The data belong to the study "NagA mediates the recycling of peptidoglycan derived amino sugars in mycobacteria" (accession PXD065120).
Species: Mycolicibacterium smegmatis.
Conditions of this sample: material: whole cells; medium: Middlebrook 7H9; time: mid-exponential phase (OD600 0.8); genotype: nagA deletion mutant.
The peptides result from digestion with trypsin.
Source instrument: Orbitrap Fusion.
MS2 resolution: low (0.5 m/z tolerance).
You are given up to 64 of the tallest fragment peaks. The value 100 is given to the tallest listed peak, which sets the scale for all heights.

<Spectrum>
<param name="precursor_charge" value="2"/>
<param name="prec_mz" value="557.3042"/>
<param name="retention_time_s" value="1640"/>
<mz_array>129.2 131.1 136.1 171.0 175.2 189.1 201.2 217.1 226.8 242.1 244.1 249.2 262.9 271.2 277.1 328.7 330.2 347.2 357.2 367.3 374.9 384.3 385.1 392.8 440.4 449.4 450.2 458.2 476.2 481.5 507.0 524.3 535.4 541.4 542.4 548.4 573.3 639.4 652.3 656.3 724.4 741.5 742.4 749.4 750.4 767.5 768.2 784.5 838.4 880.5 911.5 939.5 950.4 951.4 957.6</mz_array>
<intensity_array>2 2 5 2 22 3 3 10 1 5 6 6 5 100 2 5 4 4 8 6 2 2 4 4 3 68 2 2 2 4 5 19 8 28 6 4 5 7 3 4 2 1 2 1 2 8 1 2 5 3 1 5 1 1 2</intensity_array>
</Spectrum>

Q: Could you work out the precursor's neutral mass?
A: From (m/z − 1.00728) × 2 we get 1112.594 Da.

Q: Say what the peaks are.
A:
y1: 175.2
y4: 541.4
y4 2+: 271.2
y5: 656.3
y5 2+: 328.7
y6 2+: 392.8
y7 2+: 449.4
y8 2+: 507.0
b2: 217.1
b3: 330.2
b4: 458.2
b5: 573.3
b8: 939.5
y4-NH3: 524.3
y5-NH3: 639.4
y6-NH3: 767.5
y7-NH3: 880.5
b6-H2O: 652.3
a2: 189.1
p-H2O 2+: 548.4
y4 iso1: 542.4

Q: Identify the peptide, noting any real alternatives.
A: TDLQDPIRR
Estimated confidence: 0.99

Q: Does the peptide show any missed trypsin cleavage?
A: After R8; 1 in total.

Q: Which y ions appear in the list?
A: y1, y4, y5, y6, y7 and y8.